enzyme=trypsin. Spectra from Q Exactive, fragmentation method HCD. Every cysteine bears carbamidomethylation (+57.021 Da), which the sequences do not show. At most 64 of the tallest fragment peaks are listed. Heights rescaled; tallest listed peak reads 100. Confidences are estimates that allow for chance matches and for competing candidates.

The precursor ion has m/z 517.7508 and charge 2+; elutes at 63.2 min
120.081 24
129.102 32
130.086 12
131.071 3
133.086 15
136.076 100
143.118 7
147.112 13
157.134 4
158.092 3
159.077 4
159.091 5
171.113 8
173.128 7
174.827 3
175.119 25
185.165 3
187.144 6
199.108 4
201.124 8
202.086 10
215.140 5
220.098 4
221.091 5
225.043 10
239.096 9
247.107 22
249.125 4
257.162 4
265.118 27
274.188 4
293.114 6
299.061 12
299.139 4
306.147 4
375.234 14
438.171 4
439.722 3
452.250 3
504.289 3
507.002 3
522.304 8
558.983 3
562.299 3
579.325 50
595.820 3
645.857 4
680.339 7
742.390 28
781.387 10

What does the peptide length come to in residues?
A total of 8 residues.

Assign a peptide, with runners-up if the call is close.
EYYGFTVR
Match confidence: 99%

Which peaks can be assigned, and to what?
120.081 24 F immonium
129.102 32 ?
130.086 12 ?
131.071 3 ?
133.086 15 ?
136.076 100 Y immonium
143.118 7 ?
147.112 13 ?
157.134 4 ?
158.092 3 y1-NH3
159.077 4 ?
159.091 5 ?
171.113 8 ?
173.128 7 internal TV-CO
174.827 3 ?
175.119 25 y1
185.165 3 ?
187.144 6 ?
199.108 4 ?
201.124 8 internal TV
202.086 10 ?
215.140 5 ?
220.098 4 ?
221.091 5 internal YG
225.043 10 ?
239.096 9 ?
247.107 22 ?
249.125 4 internal FT
257.162 4 y2-NH3
265.118 27 a2
274.188 4 y2
293.114 6 b2
299.061 12 ?
299.139 4 ?
306.147 4 internal GFT
375.234 14 y3
438.171 4 b3-H2O
439.722 3 ?
452.250 3 ?
504.289 3 y4-H2O
507.002 3 ?
522.304 8 y4
558.983 3 ?
562.299 3 y5-NH3
579.325 50 y5
595.820 3 ?
645.857 4 ?
680.339 7 ?
742.390 28 y6
781.387 10 ?

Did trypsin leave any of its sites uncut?
There are none.